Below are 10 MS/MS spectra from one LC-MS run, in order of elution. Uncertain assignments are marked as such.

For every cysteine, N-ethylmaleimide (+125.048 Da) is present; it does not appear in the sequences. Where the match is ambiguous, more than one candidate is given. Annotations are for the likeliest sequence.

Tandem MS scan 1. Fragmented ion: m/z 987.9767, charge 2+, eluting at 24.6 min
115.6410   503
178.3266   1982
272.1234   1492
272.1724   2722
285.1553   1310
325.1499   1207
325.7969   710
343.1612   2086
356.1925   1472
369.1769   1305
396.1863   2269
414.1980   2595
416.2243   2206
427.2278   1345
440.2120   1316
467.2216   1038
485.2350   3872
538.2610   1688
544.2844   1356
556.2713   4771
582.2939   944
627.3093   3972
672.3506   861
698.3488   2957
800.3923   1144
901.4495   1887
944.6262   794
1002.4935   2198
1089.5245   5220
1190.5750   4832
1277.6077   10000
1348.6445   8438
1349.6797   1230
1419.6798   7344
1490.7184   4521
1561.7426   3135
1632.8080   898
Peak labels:
272.1234 b3
272.1724 y2
285.1553 AAAA internal
325.1499 b4-H2O
343.1612 b4
396.1863 b5-H2O
414.1980 b5
416.2243 y4
467.2216 b6-H2O
485.2350 b6
538.2610 b7-H2O
544.2844 y5
556.2713 b7
627.3093 b8
698.3488 b9
800.3923 y7
901.4495 y8
1002.4935 y9
1089.5245 y10
1190.5750 y11
1277.6077 y12
1348.6445 y13
1419.6798 y14
1490.7184 y15
1561.7426 y16
1632.8080 y17
Putative IDs:
#1 EAAAAAAAASTSTTQQQGSPR (confidence 99%)
Theoretical neutral mass: 1973.9403 Da

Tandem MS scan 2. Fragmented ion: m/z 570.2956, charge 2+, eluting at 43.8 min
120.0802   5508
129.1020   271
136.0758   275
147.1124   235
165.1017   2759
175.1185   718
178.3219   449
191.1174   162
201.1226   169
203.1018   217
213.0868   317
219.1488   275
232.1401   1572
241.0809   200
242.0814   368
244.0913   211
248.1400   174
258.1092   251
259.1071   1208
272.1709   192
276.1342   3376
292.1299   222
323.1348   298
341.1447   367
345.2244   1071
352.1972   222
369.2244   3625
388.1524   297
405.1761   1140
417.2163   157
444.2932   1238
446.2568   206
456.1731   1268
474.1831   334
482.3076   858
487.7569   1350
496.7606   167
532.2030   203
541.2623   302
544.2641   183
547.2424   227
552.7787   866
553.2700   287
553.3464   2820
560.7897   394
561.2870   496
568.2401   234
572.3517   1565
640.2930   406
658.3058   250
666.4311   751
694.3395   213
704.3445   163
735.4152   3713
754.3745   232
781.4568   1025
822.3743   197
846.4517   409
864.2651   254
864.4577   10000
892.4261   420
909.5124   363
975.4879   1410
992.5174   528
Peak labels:
120.0802 F immonium
136.0758 Y immonium
175.1185 y1
232.1401 y2
248.1400 a2
258.1092 QE internal
259.1071 b2-NH3
276.1342 b2
292.1299 YQ internal
345.2244 y3
388.1524 b3-NH3
405.1761 b3
444.2932 y4
487.7569 y8-H2O++
496.7606 y8++
561.2870 precursor-H2O++
568.2401 b4
572.3517 y5
735.4152 y6
846.4517 y7-H2O
864.4577 y7
975.4879 y8-NH3
992.5174 y8
Putative IDs:
#1 FQEYQVIGR (confidence 99%)
Theoretical neutral mass: 1138.5771 Da
Likely co-fragmented peptide: ETQDIALPPR, charge 2, m/z 570.31; its peaks: y2 272.1709, y3 369.2244, b4 474.1831, y4 482.3076, y5 553.3464, b6 658.3058, y6 666.4311, y7 781.4568, y8 909.5124

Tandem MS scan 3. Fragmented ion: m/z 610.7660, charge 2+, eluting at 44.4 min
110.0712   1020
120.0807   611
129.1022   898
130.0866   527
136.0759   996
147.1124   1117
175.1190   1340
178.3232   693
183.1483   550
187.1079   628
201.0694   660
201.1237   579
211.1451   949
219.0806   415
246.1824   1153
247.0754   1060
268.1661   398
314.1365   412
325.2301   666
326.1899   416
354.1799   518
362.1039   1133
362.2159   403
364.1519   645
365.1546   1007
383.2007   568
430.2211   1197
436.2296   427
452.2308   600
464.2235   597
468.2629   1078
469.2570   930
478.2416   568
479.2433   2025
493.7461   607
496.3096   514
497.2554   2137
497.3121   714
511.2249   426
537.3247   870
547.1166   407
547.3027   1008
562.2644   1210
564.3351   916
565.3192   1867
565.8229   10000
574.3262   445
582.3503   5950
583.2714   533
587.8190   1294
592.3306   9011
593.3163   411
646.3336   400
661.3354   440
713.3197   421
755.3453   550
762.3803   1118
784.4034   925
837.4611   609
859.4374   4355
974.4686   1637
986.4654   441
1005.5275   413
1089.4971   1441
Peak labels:
129.1022 y1-H2O
130.0866 y1-NH3
147.1124 y1
219.0806 a2
247.0754 b2
314.1365 DPT internal
362.1039 b3
430.2211 y7++
562.2644 y4
661.3354 y5
762.3803 y6
859.4374 y7
974.4686 y8
1089.4971 y9
Putative IDs:
#1 MDDPTVNWDK (confidence 99%)
Theoretical neutral mass: 1219.5179 Da

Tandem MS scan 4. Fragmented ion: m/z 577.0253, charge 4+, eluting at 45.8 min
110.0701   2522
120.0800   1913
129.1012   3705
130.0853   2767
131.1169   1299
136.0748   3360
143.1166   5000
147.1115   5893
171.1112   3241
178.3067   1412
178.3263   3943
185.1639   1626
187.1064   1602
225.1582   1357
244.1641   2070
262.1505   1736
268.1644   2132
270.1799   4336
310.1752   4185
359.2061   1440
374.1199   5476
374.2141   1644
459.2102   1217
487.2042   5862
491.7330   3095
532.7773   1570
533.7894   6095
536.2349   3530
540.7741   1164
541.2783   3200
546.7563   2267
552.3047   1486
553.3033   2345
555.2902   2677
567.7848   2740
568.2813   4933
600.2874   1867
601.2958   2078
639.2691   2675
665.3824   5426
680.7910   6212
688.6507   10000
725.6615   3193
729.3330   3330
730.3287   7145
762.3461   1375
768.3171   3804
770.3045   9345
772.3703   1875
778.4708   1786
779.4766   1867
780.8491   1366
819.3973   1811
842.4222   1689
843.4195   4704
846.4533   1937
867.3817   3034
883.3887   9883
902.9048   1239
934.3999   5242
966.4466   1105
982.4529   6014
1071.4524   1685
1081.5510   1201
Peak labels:
110.0701 H immonium
120.0800 F immonium
374.2141 y3
536.2349 y9++
552.3047 b10++
680.7910 y12++
688.6507 y18+++
730.3287 y13++
762.3461 y6
772.3703 b14++
780.8491 y14++
846.4533 b7
934.3999 y8
966.4466 b17++
1071.4524 y9
Putative IDs:
#1 LQAREFTVSAMHGDMEQAQR (confidence 90%)
Theoretical neutral mass: 2304.0739 Da

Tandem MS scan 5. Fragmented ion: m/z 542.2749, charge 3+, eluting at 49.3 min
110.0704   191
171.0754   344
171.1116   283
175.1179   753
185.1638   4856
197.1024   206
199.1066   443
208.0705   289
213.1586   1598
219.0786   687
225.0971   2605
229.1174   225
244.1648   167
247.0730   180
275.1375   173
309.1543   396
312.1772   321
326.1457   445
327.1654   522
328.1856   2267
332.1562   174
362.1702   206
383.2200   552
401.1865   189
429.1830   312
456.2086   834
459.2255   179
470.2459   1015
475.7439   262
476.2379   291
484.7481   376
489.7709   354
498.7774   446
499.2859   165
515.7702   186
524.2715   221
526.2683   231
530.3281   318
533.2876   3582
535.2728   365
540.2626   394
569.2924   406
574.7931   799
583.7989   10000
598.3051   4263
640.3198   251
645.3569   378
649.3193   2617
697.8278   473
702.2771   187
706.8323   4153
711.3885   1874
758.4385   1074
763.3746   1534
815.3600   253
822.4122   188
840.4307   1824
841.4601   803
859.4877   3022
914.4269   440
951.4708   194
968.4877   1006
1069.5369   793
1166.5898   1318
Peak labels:
110.0704 H immonium
171.1116 LG internal
175.1179 y1
185.1638 a2
199.1066 PT internal
213.1586 b2
219.0786 DM-CO internal
229.1174 LD internal
247.0730 DM internal
309.1543 PTQ-H2O internal
312.1772 y2
327.1654 PTQ internal
328.1856 b3
456.2086 PTQE internal
459.2255 b4
470.2459 y4
475.7439 y9-H2O++
476.2379 y9-NH3++
484.7481 y9++
526.2683 y10-H2O++
535.2728 y10++
569.2924 PTQEL internal
574.7931 y11-H2O++
583.7989 y11++
598.3051 y6
649.3193 y12++
697.8278 y13-H2O++
706.8323 y13++
711.3885 y7
763.3746 y14++
822.4122 y8-H2O
840.4307 y8
914.4269 b8
951.4708 y9-NH3
968.4877 y9
1069.5369 y10
1166.5898 y11
Putative IDs:
#1 VLDMPTQELGASAHR (confidence 99%)
Theoretical neutral mass: 1623.8039 Da
Likely co-fragmented peptide: SHTLDELLR, charge 2, m/z 542.29; its peaks: b2 225.0971, b3 326.1457, y4 530.3281, y5 645.3569, y6 758.4385, y7 859.4877

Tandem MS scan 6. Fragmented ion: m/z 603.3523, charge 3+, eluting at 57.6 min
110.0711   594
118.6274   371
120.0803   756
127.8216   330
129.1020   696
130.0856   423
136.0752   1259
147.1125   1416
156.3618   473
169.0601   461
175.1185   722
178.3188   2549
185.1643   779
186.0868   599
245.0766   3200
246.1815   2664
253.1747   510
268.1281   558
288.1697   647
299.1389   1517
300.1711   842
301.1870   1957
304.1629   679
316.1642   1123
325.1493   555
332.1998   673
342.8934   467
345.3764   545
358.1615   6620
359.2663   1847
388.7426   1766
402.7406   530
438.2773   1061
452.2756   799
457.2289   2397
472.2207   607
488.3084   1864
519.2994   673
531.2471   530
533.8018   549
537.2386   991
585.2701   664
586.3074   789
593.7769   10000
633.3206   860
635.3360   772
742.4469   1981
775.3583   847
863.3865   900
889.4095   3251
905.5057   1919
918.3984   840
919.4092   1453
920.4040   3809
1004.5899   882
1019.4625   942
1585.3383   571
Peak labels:
110.0711 H immonium
129.1020 y1-H2O
130.0856 y1-NH3
136.0752 Y immonium
147.1125 y1
301.1870 y3
402.7406 b7++
452.2756 b8++
533.8018 b9++
742.4469 y8
905.5057 y9
1004.5899 y10
Putative IDs:
#1 HNKPTILVYGGTILPGK (confidence 90%)
Theoretical neutral mass: 1807.0356 Da

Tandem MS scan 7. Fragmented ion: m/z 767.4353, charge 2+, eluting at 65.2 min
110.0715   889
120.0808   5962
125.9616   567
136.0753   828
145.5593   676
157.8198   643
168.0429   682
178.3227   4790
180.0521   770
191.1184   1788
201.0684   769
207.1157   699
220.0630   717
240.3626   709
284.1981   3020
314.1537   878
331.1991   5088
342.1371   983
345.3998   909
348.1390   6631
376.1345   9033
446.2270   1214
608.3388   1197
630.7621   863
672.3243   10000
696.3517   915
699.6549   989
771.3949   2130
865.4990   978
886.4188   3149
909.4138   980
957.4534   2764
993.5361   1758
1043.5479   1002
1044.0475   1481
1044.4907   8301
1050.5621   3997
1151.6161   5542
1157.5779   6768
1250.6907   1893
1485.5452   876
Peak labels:
120.0808 F immonium
284.1981 b3
608.3388 y6
993.5361 y11
1050.5621 y12
1151.6161 y13
1250.6907 y14
Putative IDs:
#1 VAIVTGGASGIGFASVK (confidence 90%)
Theoretical neutral mass: 1532.8562 Da
Likely co-fragmented peptide: FCISADVPEDPSK, charge 2, m/z 766.85; its peaks: y3 331.1991, b2 376.1345, y4 446.2270, y6 672.3243, y7 771.3949, y8 886.4188, y9 957.4534, y10 1044.4907, y11 1157.5779

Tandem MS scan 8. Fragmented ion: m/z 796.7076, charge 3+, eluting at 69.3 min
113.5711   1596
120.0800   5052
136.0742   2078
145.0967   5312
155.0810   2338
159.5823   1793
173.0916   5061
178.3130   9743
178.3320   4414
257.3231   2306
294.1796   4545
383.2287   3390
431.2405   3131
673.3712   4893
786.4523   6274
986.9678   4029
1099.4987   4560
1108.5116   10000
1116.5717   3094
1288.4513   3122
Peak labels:
120.0800 F immonium
145.0967 a2
155.0810 b2-H2O
173.0916 b2
294.1796 y2
431.2405 y3
673.3712 y5
786.4523 y6
986.9678 y17++
1099.4987 y20-H2O++
1108.5116 y20++
1116.5717 y9
Putative IDs:
#1 ATAGDTHLGGEDFDNTLLEHFK (confidence 90%)
Theoretical neutral mass: 2387.1030 Da

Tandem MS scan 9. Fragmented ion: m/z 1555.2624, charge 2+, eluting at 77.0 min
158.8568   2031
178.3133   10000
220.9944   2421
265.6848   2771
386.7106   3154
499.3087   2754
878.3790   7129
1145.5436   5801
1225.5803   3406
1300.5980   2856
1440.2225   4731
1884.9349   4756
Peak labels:
878.3790 y7
1145.5436 y10
1225.5803 b12
1440.2225 y27++
1884.9349 y17
Putative IDs:
#1 VMGPNGNNLTVQPQSVSQLGPLPSGWEM(+15.99)R (confidence 60%)
#2 something unlisted (confidence 40%)

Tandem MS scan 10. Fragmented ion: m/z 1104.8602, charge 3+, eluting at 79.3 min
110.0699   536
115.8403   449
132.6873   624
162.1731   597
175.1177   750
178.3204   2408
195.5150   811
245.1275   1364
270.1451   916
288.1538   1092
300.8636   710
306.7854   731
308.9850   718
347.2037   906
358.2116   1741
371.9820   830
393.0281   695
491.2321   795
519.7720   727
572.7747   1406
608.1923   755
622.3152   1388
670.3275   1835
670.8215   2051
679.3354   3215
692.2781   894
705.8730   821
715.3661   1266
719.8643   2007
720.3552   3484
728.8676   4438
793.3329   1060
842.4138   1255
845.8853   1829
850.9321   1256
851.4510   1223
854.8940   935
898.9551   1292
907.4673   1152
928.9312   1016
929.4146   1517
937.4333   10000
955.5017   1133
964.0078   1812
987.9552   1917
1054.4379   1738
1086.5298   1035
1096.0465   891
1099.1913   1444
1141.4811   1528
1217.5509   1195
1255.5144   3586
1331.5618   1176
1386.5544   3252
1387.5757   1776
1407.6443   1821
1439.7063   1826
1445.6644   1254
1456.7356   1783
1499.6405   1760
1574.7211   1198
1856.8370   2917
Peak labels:
110.0699 H immonium
175.1177 y1
245.1275 PF internal
347.2037 y3
358.2116 PFI internal
491.2321 b4-NH3
572.7747 b10++
622.3152 b11++
670.3275 b12-H2O++
670.8215 b12-NH3++
679.3354 b12++
692.2781 y6
719.8643 b13-H2O++
720.3552 b13-NH3++
728.8676 b13++
793.3329 y7
842.4138 b15-NH3++
850.9321 b15++
898.9551 b16-NH3++
907.4673 b16++
928.9312 y16++
955.5017 b17-NH3++
964.0078 b17++
1054.4379 y9
1099.1913 precursor-NH3+++
1141.4811 y10
1255.5144 y11
1386.5544 y12
1439.7063 b13-NH3
1456.7356 b13
1499.6405 y13
1856.8370 y16
Putative IDs:
#1 QIEHLNSAHNVNVPFILMNSFNTDDDTAR (confidence 99%)
Theoretical neutral mass: 3311.5629 Da

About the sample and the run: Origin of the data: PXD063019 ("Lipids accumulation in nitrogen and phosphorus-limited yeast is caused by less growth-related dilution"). Organisms in this study: Yarrowia lipolytica and Rhodotorula toruloides. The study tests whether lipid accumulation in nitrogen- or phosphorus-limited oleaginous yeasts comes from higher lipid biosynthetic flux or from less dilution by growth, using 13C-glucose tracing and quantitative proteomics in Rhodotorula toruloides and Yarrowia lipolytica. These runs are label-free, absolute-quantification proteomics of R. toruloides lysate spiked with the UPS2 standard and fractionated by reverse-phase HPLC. Conditions of this sample: strain: IFO0880; material: cells; method: label-free data-dependent acquisition, Orbitrap Fusion Lumos. The digest was prepared with trypsin. Dissociation method: HCD.